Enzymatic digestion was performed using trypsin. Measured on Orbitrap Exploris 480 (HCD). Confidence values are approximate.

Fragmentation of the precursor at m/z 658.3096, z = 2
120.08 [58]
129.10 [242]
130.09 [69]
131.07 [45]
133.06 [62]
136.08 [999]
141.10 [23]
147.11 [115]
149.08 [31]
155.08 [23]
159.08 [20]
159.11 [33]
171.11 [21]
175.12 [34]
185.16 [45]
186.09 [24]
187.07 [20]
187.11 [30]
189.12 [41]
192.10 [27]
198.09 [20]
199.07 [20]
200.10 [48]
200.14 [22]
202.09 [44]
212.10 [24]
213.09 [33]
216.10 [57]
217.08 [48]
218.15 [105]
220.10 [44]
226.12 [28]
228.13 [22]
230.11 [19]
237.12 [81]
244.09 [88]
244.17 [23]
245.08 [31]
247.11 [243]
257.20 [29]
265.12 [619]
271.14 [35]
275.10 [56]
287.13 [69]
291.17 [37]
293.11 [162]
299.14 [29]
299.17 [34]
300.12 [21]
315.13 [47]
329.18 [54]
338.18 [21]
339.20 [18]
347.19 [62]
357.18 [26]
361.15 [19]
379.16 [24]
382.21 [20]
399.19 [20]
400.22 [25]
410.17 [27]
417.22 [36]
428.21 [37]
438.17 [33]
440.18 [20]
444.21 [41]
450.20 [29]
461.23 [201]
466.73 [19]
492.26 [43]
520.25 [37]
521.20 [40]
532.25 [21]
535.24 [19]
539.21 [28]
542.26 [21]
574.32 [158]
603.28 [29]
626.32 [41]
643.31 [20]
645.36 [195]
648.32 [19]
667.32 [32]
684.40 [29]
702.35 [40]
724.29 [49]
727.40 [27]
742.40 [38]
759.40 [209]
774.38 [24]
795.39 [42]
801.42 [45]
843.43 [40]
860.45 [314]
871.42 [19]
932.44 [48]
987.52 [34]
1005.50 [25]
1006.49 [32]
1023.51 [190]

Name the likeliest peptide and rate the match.
EYYTNALNEAK, probability 99%

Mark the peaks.
- 129.10: y1-H2O
- 130.09: y1-NH3
- 136.08: Y immonium
- 147.11: y1
- 186.09: internal NA
- 198.09: internal TN-H2O
- 200.14: y2-H2O
- 216.10: internal TN
- 218.15: y2
- 228.13: internal LN
- 244.09: internal NE
- 265.12: a2
- 275.10: b2-H2O
- 287.13: internal TNA
- 293.11: b2
- 299.17: internal NAL
- 315.13: internal NEA
- 329.18: y3-H2O
- 347.19: y3
- 357.18: internal LNE
- 361.15: internal YTN-H2O
- 379.16: internal YTN
- 400.22: internal TNAL
- 428.21: internal ALNE
- 438.17: b3-H2O
- 444.21: y4-NH3
- 450.20: internal YTNA
- 461.23: y4
- 539.21: b4-H2O
- 574.32: y5
- 645.36: y6
- 724.29: b6-H2O
- 759.40: y7
- 843.43: y8-NH3
- 860.45: y8
- 1005.50: y9-H2O
- 1006.49: y9-NH3
- 1023.51: y9

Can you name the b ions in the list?
b2.

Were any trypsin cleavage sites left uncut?
No, none.